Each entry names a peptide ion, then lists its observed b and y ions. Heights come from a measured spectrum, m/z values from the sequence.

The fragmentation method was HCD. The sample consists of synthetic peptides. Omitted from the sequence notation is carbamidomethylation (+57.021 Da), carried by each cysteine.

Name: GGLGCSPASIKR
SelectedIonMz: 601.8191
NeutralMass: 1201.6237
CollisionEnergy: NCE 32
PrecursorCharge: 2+
data:
  175.119: 18  # y1
  228.134: 10  # b3
  285.156: 12  # b4
  303.214: 8  # y2
  336.214: 11  # y6^2
  379.730: 6  # y7^2
  416.298: 5  # y3
  445.186: 4  # b5
  459.745: 7  # y8^2
  488.256: 25  # y9^2
  503.330: 7  # y4
  532.218: 2  # b6
  544.798: 18  # y10^2
  573.308: 5  # y11^2
  574.367: 6  # y5
  671.420: 100  # y6
  758.452: 62  # y7
  918.483: 26  # y8
  975.504: 54  # y9

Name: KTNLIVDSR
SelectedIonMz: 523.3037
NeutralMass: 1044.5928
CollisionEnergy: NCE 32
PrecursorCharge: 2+
data:
  175.119: 3  # y1
  230.150: 5  # b2
  262.151: 100  # y2
  344.193: 2  # b3
  377.178: 5  # y3
  457.277: 5  # b4
  476.246: 17  # y4
  570.361: 6  # b5
  589.330: 29  # y5
  669.429: 2  # b6
  702.414: 14  # y6
  784.456: 23  # b7
  816.457: 41  # y7
  917.505: 51  # y8

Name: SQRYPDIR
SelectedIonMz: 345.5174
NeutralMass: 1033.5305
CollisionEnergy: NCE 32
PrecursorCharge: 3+
data:
  175.119: 21  # y1
  186.603: 4  # b3^2
  216.098: 4  # b2
  250.645: 4  # y4^2
  288.203: 100  # y2
  372.199: 18  # b3
  403.230: 15  # y3
  410.227: 2  # y6^2
  474.257: 2  # y7^2
  500.283: 11  # y4
  535.262: 3  # b4
  663.346: 4  # y5

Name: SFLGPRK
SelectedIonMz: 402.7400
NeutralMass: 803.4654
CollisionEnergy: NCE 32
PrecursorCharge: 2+
data:
  147.113: 4  # y1
  229.148: 1  # y4^2
  235.108: 36  # b2
  285.690: 12  # y5^2
  348.192: 2  # b3
  359.224: 5  # y6^2
  400.267: 11  # y3
  457.288: 83  # y4
  570.372: 100  # y5
  717.441: 3  # y6

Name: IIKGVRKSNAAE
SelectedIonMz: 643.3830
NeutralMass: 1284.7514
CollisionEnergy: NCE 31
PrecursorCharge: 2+
data:
  148.060: 3  # y1
  219.098: 6  # y2
  227.175: 15  # b2
  412.292: 3  # b4
  498.819: 9  # b9^2
  511.360: 3  # b5
  530.299: 100  # y10^2
  534.338: 25  # b10^2
  569.856: 74  # b11^2
  586.841: 37  # y11^2
  619.305: 2  # y6
  667.461: 4  # b6
  775.406: 6  # y7
  795.556: 6  # b7
  874.474: 6  # y8
  882.588: 3  # b8
  931.496: 42  # y9
  996.631: 2  # b9
  1059.591: 48  # y10

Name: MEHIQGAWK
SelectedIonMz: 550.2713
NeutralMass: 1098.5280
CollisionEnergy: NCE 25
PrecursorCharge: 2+
data:
  147.113: 11  # y1
  261.090: 8  # b2
  333.192: 8  # y2
  398.149: 24  # b3
  404.229: 1  # y3
  420.230: 100  # y7^2
  461.251: 10  # y4
  484.751: 12  # y8^2
  511.233: 8  # b4
  589.309: 18  # y5
  639.292: 5  # b5
  696.313: 2  # b6
  702.393: 21  # y6
  767.350: 10  # b7
  839.452: 17  # y7
  953.430: 6  # b8
  968.495: 4  # y8